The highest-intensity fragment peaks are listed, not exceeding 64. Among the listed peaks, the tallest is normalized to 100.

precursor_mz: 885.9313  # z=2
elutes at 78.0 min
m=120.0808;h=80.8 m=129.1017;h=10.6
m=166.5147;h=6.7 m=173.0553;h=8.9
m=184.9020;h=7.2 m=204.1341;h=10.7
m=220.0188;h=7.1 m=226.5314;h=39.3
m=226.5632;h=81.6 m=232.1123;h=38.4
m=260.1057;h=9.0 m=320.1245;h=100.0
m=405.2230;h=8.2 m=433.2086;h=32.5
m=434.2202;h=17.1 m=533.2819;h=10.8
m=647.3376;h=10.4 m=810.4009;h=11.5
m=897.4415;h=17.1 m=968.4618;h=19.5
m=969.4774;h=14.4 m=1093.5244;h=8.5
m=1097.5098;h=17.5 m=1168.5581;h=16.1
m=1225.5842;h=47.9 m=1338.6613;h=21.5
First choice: DGFLLGAEASYNVTEGK
Estimated probability: 0.99
Other contenders: none
PTMs: none
Molecular formula: C78H119N19O28
Theoretical neutral mass: 1769.8472 Da
Neutral mass: 1769.848 Da
Stretches of unproven order: D1-G2, N12-V13, T14-E15, G16-K17
Peak labels:
mz,ion
120.0808,F immonium
129.1017,y1-H2O
173.0553,b2
204.1341,y2
320.1245,b3
433.2086,b4
434.2202,y4
647.3376,y6
810.4009,y7
897.4415,y8
968.4618,y9
1097.5098,y10
1168.5581,y11
1225.5842,y12
1338.6613,y13

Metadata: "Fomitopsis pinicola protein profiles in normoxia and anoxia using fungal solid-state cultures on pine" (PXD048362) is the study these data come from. Organism of origin: Fomitopsis pinicola. Enzyme used for proteolysis: trypsin. Instrument: Orbitrap Exploris 480.